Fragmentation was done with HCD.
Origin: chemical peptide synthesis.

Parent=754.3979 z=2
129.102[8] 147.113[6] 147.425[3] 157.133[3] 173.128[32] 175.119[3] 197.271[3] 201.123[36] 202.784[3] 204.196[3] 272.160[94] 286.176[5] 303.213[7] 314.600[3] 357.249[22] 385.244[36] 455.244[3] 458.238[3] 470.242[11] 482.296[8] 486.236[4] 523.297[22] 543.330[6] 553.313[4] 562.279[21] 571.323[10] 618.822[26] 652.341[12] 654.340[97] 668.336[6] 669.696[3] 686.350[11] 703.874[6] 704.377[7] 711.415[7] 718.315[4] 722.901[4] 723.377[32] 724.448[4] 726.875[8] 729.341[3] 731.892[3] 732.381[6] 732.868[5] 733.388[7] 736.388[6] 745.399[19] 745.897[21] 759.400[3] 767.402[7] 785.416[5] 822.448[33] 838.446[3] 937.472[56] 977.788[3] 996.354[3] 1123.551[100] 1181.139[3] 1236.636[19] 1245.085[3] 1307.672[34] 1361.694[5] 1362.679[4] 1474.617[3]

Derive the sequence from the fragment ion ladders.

Converting the precursor at m/z 754.3979 (2+) to neutral mass gives 1506.781 Da.

Reading the y ions from the C-terminus, with water plus a proton (19.018) as the start:
y1 147.113: +128.095 = K
y2 303.213: +156.100 = R
y4 523.297: +220.084 = a gap that may be G + Y (this step gives no order)
y5 652.341: +129.044 = E
y6 723.377: +71.036 = A
y7 822.448: +99.071 = V
y8 937.472: +115.024 = D
y9 1123.551: +186.079 = W
y10 1236.636: +113.085 = L/I
y11 1307.672: +71.036 = A
Remaining mass between the last y ion and MH+: 200.12 = a gap that may be L/I + S, or T + V (this step gives no order)

b ions read from the N-terminal end; the starting point is a proton (1.007):
b2 201.123: +200.116 = a gap that may be L/I + S, or T + V (this step gives no order)
b3 272.160: +71.037 = A
b4 385.244: +113.084 = L/I
b5 571.323: +186.079 = W
b6 686.350: +115.027 = D
b7 785.416: +99.066 = V
b 1361.694: +576.278 = residues left unassigned
From the end of the b ladder to the whole peptide (MH+, less water): 128.08 = K

Reading, N- to C-terminus: [gap 200.116]ALWDVAE[gap 220.084]RK (unresolved stretches are given as masses). L is written for L/I.

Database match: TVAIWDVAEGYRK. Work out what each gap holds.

Gap 200.116 -> TV (200.116)
Gap 220.084 -> GY (220.085)
The whole peptide comes to 1506.783 Da, against 1506.781 measured.

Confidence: firm
Fragment matches: 1123.551 [y9]; 654.340 [y11²⁺]; 272.160 [b3]; 937.472 [y8]; 385.244 [b4]; 201.123 [b2]; 1307.672 [y11]; 822.448 [y7]; 723.377 [y6]; 173.128 [a2]; 618.822 [y10²⁺]; 523.297 [y4]; 357.249 [a4]; 562.279 [y9²⁺]; 745.897 [p-H2O²⁺ 13C]; 1236.636 [y10]; 745.399 [p-H2O²⁺]; 652.341 [y5]; 686.350 [b6]; 571.323 [b5]; 129.102 [y1-H2O]; 704.377 [y12²⁺ 13C]; 767.402 [b7-H2O]; 303.213 [y2]; 668.336 [b6-H2O]; 543.330 [a5]; 147.113 [y1]; 703.874 [y12²⁺]; 1361.694 [b12]; 785.416 [b7]; 553.313 [b5-H2O]; 486.236 [internal-AIWD]; 838.446 [b8-H2O]